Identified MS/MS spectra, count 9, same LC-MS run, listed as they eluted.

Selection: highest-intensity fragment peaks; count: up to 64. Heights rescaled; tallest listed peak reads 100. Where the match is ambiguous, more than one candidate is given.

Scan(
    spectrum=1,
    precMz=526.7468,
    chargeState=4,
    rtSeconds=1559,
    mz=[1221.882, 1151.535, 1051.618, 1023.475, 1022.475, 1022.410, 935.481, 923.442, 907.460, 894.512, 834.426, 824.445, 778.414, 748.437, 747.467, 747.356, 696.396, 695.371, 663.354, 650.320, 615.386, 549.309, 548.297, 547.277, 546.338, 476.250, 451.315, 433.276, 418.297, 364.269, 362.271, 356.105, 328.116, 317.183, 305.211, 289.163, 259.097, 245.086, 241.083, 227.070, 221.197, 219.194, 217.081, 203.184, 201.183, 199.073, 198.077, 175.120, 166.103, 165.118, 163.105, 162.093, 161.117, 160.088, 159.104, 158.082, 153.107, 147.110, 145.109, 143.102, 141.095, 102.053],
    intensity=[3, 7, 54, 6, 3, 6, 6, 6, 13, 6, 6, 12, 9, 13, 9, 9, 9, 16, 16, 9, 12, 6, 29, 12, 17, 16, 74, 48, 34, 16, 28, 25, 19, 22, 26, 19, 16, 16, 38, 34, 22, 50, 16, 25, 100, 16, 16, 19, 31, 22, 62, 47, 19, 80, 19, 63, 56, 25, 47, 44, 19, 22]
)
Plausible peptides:
1) [iTRAQ8plex]-QDTEEDEEEDEK[iTRAQ8plex] - fairly confident, 90%
Chemical formula: C71[13C]14H134N20[15N]2O39 | Taxon: Homo sapiens | Stretches of unproven order: T3-D6, E9-E11
Peak annotations:
m/z 433.276: b1
m/z 451.315: y1
m/z 548.297: b2
m/z 824.445: y4
m/z 935.481: y5-18
m/z 1022.475: b6

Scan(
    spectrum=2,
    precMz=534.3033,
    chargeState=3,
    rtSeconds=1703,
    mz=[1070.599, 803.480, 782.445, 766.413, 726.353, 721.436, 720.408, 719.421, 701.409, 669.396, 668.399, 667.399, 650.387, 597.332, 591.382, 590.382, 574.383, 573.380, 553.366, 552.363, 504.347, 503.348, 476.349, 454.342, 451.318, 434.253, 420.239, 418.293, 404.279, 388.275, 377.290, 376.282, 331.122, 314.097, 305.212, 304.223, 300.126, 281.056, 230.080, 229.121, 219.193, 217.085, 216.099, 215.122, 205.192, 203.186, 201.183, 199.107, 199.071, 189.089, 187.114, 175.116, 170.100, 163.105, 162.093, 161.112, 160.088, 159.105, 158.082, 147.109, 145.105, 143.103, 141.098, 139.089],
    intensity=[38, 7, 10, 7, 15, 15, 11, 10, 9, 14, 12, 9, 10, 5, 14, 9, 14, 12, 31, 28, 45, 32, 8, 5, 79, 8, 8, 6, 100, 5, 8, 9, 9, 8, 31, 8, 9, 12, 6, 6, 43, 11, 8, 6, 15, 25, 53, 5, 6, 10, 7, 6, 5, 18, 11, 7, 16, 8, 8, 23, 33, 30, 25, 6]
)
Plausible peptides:
1) [iTRAQ8plex]-VVSETNDTK[iTRAQ8plex] - confident, 99%
Chemical formula: C54[13C]14H117N17[15N]2O24 | Taxon: Homo sapiens | Stretches of unproven order: T5-D7
Peak annotations:
m/z 305.212: cleaved tag
m/z 331.122: internal TND
m/z 376.282: a1
m/z 404.279: b1
m/z 451.318: y1
m/z 503.348: b2
m/z 552.363: y2
m/z 590.382: b3
m/z 701.409: b4-18
m/z 719.421: b4

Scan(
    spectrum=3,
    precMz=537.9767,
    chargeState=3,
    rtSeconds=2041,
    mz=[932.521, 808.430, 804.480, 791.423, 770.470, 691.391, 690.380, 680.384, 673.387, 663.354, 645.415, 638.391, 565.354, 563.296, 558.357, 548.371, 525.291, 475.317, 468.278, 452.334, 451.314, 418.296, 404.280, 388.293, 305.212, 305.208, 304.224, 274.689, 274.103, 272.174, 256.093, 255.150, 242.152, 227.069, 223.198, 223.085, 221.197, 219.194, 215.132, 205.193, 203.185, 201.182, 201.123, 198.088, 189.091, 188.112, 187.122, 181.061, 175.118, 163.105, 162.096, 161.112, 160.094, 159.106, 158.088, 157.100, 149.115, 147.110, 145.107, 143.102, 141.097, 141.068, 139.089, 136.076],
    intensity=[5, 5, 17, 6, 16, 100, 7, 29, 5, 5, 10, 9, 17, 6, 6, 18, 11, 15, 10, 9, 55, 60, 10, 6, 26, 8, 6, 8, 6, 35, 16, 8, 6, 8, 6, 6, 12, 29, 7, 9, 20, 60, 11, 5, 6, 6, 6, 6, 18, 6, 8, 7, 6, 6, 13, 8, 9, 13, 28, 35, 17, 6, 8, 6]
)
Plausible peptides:
1) [iTRAQ8plex]-IGTDIQDNK[iTRAQ8plex] - confident, 99%
Chemical formula: C55[13C]14H118N18[15N]2O23 | Taxon: Homo sapiens | Stretches of unproven order: T3-D4
Peak annotations:
m/z 256.093: internal GTD-18
m/z 274.103: internal GTD
m/z 305.212: cleaved tag
m/z 418.296: b1
m/z 451.314: y1
m/z 475.317: b2
m/z 548.371: a3
m/z 558.357: b3-18
m/z 565.354: y2
m/z 663.354: y3-17
m/z 673.387: b4-18
m/z 680.384: y3
m/z 691.391: b4
m/z 791.423: y4-17
m/z 804.480: b5
m/z 932.521: b6

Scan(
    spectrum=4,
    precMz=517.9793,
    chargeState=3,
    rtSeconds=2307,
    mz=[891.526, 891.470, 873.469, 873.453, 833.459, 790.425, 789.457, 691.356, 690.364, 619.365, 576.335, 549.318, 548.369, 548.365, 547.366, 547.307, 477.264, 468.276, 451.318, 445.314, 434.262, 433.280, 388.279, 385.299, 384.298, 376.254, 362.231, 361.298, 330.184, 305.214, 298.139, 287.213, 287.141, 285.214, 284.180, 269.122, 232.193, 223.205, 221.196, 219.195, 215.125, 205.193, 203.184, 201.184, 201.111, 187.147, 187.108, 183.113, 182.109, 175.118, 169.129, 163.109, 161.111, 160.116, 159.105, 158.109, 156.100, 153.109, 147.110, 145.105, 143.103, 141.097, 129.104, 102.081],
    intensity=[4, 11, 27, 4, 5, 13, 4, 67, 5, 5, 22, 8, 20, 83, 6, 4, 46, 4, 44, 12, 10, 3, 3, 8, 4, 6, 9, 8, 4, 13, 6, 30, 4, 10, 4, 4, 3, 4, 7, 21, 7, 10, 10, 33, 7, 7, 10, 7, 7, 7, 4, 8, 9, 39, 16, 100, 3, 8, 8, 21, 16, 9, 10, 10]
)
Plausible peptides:
1) [iTRAQ8plex]-GDVDVTLPK[iTRAQ8plex] - fairly confident, 95%
Chemical formula: C55[13C]14H118N16[15N]2O21 | Taxon: Homo sapiens | Stretches of unproven order: none
Peak annotations:
m/z 305.214: cleaved tag
m/z 362.231: b1
m/z 451.318: y1
m/z 477.264: b2
m/z 548.369: y2
m/z 576.335: b3
m/z 691.356: b4
m/z 790.425: b5
m/z 873.469: b6-18
m/z 891.470: b6

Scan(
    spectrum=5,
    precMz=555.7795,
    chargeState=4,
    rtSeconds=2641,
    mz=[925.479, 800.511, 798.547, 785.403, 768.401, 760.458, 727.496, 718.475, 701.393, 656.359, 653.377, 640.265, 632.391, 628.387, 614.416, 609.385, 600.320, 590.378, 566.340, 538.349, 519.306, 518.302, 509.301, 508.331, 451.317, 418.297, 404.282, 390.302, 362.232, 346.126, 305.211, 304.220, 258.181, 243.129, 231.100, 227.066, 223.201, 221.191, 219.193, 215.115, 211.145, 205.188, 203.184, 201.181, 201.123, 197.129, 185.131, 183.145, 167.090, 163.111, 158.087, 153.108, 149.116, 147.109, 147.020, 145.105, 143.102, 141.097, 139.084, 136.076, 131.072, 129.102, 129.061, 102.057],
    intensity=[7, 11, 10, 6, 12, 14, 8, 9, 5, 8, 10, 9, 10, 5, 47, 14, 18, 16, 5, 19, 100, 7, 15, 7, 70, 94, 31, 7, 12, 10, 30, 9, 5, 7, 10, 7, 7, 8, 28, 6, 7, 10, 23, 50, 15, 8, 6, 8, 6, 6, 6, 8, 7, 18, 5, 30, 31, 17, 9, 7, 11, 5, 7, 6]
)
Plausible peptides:
1) [iTRAQ8plex]-VDIQTEDLEDGTC[Methylthio]K[iTRAQ8plex] - fairly confident, 90%
Chemical formula: C78[13C]14H154N22[15N]2O34S2 | Taxon: Homo sapiens | Stretches of unproven order: T5-T12
Peak annotations:
m/z 102.057: immonium E
m/z 305.211: cleaved tag
m/z 346.126: internal TED
m/z 404.282: b1
m/z 451.317: y1
m/z 519.306: b2
m/z 600.320: y2
m/z 632.391: b3
m/z 760.458: b4

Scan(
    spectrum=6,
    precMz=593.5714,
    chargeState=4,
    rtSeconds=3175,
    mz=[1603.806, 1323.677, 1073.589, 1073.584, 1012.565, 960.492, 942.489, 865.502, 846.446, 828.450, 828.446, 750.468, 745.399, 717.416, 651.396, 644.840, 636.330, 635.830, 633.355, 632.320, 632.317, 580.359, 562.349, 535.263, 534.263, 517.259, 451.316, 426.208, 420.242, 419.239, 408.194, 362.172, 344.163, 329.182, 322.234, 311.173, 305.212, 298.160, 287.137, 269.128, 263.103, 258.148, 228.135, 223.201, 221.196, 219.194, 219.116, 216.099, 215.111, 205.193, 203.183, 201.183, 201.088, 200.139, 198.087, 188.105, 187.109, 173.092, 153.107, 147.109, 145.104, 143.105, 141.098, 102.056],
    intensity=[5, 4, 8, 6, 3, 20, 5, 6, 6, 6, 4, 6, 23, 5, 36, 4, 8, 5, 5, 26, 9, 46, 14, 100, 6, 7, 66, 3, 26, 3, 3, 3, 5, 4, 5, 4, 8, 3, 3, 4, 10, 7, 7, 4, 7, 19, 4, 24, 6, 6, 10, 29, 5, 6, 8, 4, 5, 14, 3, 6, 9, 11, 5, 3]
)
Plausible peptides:
1) [iTRAQ8plex]-DDPLTNLNTAFDVAEK[iTRAQ8plex] - confident, 99%
Chemical formula: C90[13C]14H167N25[15N]2O35 | Taxon: Homo sapiens | Stretches of unproven order: N8-A10
Peak annotations:
m/z 102.056: immonium E
m/z 173.092: internal TA
m/z 198.087: internal TN-18
m/z 200.139: internal NL-28
m/z 201.088: internal AE
m/z 216.099: internal TN
m/z 228.135: internal NL
m/z 263.103: internal FD
m/z 305.212: cleaved tag
m/z 311.173: internal LTN-18
m/z 329.182: internal LTN
m/z 362.172: internal FDV
m/z 420.242: b1
m/z 451.316: y1
m/z 517.259: b2-18
m/z 535.263: b2
m/z 562.349: y2-18
m/z 580.359: y2
m/z 632.320: b3
m/z 651.396: y3
m/z 745.399: b4
m/z 750.468: y4
m/z 828.446: b5-18
m/z 846.446: b5
m/z 865.502: y5
m/z 942.489: b6-18
m/z 960.492: b6
m/z 1012.565: y6
m/z 1073.584: b7
m/z 1603.806: b12-18

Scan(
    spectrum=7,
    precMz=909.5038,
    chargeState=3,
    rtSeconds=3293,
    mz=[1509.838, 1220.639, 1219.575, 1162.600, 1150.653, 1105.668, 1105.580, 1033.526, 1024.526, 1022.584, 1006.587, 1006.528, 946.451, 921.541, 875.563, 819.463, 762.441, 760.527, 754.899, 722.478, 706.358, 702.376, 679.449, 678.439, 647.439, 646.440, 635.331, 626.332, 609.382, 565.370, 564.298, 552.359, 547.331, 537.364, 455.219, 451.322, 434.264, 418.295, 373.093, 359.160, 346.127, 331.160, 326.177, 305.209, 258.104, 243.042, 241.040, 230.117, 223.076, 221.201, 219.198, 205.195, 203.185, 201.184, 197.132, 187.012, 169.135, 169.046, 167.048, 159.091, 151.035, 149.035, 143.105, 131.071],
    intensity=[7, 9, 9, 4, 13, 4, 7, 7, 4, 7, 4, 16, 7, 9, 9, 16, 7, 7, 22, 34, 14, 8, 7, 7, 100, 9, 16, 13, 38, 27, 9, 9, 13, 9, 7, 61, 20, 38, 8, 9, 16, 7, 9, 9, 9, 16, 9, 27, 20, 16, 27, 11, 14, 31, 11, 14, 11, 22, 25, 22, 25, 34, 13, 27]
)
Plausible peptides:
1) [iTRAQ8plex]-LFLNETQTQEITEDIPVK[iTRAQ8plex] - confident, 99%
Chemical formula: C108[13C]14H200N28[15N]2O39 | Taxon: Homo sapiens | Stretches of unproven order: N4-E5, T8-I11, T12-E13, P16-V17
Peak annotations:
m/z 346.127: internal TED
m/z 359.160: internal ETQ
m/z 418.295: b1
m/z 451.322: y1
m/z 455.219: internal EDIP
m/z 537.364: a2
m/z 565.370: b2
m/z 647.439: y3
m/z 678.439: b3
m/z 760.527: y4
m/z 875.563: y5
m/z 921.541: b5
m/z 1022.584: b6
m/z 1105.668: y7
m/z 1150.653: b7

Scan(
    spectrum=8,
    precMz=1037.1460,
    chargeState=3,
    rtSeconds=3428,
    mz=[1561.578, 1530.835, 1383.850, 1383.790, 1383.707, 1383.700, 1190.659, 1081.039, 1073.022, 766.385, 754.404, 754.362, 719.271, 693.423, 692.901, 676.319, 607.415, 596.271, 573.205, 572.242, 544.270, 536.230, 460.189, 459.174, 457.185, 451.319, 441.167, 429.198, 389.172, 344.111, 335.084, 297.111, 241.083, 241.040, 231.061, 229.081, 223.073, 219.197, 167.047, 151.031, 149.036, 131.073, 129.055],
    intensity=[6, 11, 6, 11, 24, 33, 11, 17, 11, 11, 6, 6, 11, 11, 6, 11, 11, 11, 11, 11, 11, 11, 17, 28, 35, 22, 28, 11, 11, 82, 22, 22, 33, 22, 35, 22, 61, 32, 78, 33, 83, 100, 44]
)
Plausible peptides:
1) [Acetyl]-ADDLDFETGDAGASATFPMQC[Methylthio]SALRK[iTRAQ8plex] - fairly confident, 90%
Chemical formula: C124[13C]7H205N34[15N]O46S3 | Stretches of unproven order: A1-D2, D5-T8, G9-F17, P18-L24
Peak annotations:
m/z 229.081: b2
m/z 344.111: b3
m/z 429.198: a4
m/z 451.319: y1
m/z 457.185: b4
m/z 607.415: y2
m/z 1081.039: y18^2
m/z 1383.707: y9

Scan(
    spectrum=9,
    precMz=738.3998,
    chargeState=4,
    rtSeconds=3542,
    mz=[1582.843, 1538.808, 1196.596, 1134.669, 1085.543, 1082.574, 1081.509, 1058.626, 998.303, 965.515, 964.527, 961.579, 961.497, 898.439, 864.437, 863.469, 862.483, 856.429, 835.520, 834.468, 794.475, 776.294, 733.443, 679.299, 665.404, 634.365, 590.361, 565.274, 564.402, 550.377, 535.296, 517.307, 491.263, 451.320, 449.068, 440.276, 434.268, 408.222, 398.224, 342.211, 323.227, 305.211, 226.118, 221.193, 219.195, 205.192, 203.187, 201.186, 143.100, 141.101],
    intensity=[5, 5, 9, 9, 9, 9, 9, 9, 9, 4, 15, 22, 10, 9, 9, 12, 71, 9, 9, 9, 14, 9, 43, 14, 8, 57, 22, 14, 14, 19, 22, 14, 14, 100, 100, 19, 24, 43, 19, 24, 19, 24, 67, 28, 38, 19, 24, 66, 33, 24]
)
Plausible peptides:
1) [iTRAQ8plex]-ETVVEVPQVTWEDIGGLEDVK[iTRAQ8plex] - fairly confident, 90%
Chemical formula: C118[13C]14H212N30[15N]2O43 | Taxon: Homo sapiens | Stretches of unproven order: E1-T2, V6-D13, I14-E18
Peak annotations:
m/z 305.211: cleaved tag
m/z 451.320: y1
m/z 535.296: b2
m/z 550.377: y2
m/z 634.365: b3
m/z 665.404: y3
m/z 733.443: b4
m/z 862.483: b5
m/z 1134.669: y8

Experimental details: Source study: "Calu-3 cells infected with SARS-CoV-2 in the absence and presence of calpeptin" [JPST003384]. Taxon: Homo sapiens. Conditions of this sample: strain: Calu-3; material: cells. Proteins were subjected to digestion with trypsin. Acquisition instrument: TripleTOF 5600.